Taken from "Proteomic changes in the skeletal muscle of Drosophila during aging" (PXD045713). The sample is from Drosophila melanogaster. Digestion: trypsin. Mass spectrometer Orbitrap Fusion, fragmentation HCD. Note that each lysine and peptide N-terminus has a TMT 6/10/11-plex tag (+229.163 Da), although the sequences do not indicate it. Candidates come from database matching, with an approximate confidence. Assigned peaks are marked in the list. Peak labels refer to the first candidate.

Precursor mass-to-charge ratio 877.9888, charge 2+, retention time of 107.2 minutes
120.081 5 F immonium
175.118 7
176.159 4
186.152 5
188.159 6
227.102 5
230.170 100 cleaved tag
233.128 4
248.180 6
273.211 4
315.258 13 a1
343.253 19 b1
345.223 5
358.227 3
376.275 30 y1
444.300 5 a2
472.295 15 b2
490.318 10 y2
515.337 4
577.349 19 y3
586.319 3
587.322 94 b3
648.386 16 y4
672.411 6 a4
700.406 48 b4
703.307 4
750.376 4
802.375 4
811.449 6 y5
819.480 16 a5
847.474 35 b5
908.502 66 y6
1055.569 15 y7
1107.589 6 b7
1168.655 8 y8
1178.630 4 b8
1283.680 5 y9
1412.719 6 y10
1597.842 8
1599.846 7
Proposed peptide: LEDLFPYASNK
Reliability: firm
Other candidates: none found
Modified residues: only the fixed ones | Monoisotopic mass: 1753.9656 Da | Bonds covered: 10 of 10 | Protein's organism: Drosophila melanogaster | Neutral mass: 1753.963 Da | Stretches of unproven order: none